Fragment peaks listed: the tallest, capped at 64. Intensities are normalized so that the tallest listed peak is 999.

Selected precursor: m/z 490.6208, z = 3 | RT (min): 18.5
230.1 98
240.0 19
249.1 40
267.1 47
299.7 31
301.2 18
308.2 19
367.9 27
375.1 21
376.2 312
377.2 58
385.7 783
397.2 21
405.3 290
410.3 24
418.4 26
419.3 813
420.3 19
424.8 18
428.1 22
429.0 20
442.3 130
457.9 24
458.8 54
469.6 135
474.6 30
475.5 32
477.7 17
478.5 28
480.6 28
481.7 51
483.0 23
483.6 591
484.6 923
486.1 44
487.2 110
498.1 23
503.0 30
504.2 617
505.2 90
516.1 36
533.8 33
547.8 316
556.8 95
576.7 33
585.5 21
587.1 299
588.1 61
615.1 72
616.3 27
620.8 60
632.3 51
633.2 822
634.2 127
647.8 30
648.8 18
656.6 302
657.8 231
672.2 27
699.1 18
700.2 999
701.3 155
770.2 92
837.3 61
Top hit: [TMT6plex]-AQSALHEQK[TMT6plex], 99%
Molecular formula: C58[13C]8H110N16[15N]2O19
Error: +0.1 ppm
Share of listed intensity explained: 77%
Cleavages seen: 6 of 8
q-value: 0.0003
Labelled peaks: 376.2 -> y1 | 504.2 -> y2 | 633.2 -> y3 | 770.2 -> y4 | 385.7 -> y4++ | 442.3 -> y5++ | 516.1 -> b3 | 587.1 -> b4 | 700.2 -> b5 | 837.3 -> b6 | 419.3 -> b6++ | 483.6 -> b7++ | 547.8 -> b8++ | 487.2 -> y2-NH3 | 498.1 -> b3-H2O | 484.6 -> precursor-H2O+++ | 377.2 -> y1 iso1 | 505.2 -> y2 iso1 | 588.1 -> b4 iso1 | 634.2 -> y3 iso1 | 701.3 -> b5 iso1

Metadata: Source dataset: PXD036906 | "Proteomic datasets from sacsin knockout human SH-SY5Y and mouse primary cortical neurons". Source species: Mus musculus. Protein digestion was performed with trypsin. Ion dissociation was performed by CID. Low-resolution MS/MS; allow 0.5 m/z on fragment masses.